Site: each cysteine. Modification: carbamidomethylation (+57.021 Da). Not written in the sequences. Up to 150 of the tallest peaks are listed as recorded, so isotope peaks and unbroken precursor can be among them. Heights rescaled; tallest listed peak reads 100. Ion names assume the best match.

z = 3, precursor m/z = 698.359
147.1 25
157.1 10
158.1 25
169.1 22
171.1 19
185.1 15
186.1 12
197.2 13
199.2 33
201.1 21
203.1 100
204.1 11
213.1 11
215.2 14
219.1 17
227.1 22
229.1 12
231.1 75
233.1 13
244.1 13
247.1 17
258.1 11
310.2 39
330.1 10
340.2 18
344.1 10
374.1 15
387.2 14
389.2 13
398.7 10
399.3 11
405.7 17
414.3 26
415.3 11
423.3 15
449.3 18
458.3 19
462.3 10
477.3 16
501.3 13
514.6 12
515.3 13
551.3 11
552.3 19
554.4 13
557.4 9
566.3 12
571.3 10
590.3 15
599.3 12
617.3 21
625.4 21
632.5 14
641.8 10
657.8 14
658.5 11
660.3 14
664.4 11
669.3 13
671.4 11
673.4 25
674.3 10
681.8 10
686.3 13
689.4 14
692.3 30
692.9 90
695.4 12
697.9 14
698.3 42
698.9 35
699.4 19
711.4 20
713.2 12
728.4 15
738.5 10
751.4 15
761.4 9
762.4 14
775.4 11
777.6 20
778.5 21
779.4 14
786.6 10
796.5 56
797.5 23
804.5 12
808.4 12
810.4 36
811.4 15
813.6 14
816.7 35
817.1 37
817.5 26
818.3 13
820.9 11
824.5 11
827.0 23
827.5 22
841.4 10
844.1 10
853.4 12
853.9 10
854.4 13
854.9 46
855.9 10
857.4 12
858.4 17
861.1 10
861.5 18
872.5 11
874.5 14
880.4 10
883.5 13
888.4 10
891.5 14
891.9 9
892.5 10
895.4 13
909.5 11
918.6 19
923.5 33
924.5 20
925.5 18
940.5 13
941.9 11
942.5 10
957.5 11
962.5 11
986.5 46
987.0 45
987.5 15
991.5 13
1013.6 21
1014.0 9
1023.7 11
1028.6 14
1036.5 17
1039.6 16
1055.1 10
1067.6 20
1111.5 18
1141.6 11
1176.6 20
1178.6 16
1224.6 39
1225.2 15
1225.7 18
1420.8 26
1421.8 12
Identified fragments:
y5 673.4
y6 +H 810.4
y7 +I 923.5
y8 +I 1036.5
y9++ +A 554.4
y10 +A 1178.6
y11++ +A 625.4
y15++ 817.5
y16++ +S 861.1
b6 660.3
b9++ +ALA 458.3
b10 +A 986.5
b14 1420.8
b2-H2O 227.1
b5-H2O 571.3
b8-NH3 827.5
y5 isotope 674.3
y6 isotope 811.4
y7 isotope 924.5
b14 isotope 1421.8
First choice: EDKSEAALAAAIIHSEYFK [0.98]
PTMs: none; Intensity explained: 15%; Bond coverage: 10 of 18; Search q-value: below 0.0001; Protein match: Carbamoyl-phosphate synthase L chain ATP-binding (Nmar_0273, A9A341); Species: Nitrosopumilus maritimus; Observed mass: 2092.055 Da

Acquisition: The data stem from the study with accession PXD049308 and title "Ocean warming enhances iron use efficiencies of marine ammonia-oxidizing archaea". The sample was sourced from Nitrosopumilus maritimus SCM1. Sample details: strain: SCM1; material: whole cells; medium: trace metal clean medium with 1 mM ammonia. enzyme=trypsin. These spectra were measured on Orbitrap Fusion. Low-resolution MS/MS; allow 0.5 m/z on fragment masses.